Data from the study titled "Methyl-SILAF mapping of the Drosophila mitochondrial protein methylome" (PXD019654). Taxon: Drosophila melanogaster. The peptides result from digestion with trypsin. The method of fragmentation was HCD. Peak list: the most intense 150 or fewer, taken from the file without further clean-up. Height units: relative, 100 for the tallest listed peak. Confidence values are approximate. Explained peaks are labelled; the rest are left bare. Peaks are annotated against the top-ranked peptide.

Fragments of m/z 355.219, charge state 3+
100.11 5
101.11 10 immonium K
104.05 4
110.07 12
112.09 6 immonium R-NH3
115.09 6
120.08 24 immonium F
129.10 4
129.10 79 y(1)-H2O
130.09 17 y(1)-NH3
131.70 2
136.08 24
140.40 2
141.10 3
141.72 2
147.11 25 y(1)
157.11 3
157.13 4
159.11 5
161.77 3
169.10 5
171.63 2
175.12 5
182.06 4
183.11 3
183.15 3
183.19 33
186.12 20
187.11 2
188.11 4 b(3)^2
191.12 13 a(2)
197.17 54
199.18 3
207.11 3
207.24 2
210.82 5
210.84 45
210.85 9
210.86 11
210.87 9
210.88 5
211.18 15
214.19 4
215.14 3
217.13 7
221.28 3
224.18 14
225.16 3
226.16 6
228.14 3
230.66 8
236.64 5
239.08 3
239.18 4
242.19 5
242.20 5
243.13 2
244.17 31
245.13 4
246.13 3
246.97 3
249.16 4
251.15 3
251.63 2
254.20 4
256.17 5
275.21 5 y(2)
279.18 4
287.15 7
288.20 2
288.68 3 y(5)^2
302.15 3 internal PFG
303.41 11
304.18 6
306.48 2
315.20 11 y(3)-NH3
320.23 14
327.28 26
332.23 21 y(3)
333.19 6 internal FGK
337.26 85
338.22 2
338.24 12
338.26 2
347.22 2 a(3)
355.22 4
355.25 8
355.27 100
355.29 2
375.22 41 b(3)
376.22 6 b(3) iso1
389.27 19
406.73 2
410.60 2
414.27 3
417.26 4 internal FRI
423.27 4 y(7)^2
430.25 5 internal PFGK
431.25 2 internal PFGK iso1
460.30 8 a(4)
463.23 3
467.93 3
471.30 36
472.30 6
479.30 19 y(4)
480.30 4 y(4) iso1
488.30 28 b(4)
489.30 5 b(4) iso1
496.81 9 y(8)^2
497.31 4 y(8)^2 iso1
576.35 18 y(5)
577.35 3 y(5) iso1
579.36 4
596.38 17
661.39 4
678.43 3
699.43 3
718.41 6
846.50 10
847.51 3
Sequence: AFRIPFGKK
Assignment confidence: 99%
Competing matches: none found
Modified residues: none | Molecular formula: C52H82N14O10 | Calculated monoisotopic mass: 1062.6338 Da | Cleavages seen: 8 of 8 | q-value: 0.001 | Organism: Drosophila melanogaster